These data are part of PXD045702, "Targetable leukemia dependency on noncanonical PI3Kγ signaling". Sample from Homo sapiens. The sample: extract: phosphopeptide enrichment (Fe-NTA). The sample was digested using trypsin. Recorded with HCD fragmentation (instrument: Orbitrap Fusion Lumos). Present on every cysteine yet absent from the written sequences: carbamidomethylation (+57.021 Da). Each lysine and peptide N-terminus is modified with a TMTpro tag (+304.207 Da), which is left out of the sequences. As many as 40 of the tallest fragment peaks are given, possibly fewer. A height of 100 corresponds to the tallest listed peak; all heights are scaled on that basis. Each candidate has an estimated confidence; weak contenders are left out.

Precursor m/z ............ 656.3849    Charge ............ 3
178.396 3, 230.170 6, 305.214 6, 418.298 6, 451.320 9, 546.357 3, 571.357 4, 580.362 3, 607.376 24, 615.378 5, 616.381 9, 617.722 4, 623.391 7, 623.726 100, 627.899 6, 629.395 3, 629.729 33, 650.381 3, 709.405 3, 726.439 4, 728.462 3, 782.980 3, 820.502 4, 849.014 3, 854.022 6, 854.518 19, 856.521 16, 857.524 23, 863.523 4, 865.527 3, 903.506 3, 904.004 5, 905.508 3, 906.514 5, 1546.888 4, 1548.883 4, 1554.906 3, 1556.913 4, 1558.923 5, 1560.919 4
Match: IQS(+79.97)IKEEK
Assignment confidence: 95%
Modifications: phosphorylation on S3; Monoisotopic mass: 1966.1322 Da; Error: +0.4 ppm; Explained intensity: 42%; Backbone bonds with an ion: 7 of 7; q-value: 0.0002
Peaks accounted for:
451.320,y1
580.362,y2
709.405,y3
571.357,y4++
627.899,y5++
418.298,b1
546.357,b2
726.439,y7-H3PO4++
615.378,b3-H3PO4
728.462,b4-H3PO4
623.726,prec-H3PO4+++
650.381,prec-H2O+++
305.214,cleaved tag